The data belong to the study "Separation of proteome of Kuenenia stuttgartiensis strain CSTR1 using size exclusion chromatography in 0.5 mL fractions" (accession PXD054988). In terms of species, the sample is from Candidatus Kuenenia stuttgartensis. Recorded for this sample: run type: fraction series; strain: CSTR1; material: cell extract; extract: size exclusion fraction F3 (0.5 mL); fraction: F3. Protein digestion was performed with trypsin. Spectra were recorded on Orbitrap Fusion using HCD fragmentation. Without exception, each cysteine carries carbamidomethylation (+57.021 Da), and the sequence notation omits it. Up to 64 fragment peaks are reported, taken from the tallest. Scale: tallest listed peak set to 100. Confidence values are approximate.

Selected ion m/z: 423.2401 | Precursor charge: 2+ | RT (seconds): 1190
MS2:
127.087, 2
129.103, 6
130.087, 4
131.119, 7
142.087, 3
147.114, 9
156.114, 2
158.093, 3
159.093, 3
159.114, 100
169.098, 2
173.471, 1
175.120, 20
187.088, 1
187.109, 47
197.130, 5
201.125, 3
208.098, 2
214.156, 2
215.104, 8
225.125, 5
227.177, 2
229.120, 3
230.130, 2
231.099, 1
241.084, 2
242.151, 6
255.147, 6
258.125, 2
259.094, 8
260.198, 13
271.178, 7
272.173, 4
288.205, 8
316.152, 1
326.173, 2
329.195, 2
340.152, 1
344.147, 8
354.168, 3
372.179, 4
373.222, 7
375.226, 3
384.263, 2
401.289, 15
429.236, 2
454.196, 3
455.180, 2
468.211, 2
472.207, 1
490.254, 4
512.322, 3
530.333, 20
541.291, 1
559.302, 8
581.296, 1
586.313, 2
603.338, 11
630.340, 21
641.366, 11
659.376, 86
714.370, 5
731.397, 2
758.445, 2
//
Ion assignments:
y1 +R: 175.120
y2 +L: 288.205
y3 +I: 401.289
y4 +E: 530.333
y5 +E: 659.376
y6 +V: 758.445
b2 +SV: 187.109
b3 +E: 316.152
y1-NH3: 158.093
y2-NH3: 271.178
y3-NH3: 384.263
y4-H2O: 512.322
y5-H2O: 641.366
b2-H2O: 169.098
a2: 159.114
internal VE-CO: 201.125
internal IL: 227.177
internal VE: 229.120
internal EE-CO: 231.099
internal EE-H2O: 241.084
internal EE: 259.094
internal EEI-H2O: 354.168
internal EEI: 372.179
Best hit: SVEEILR
Estimated confidence: 99%
Also possible: none in contention
Cleavages seen: 6 of 6 | Neutral mass: 844.466 Da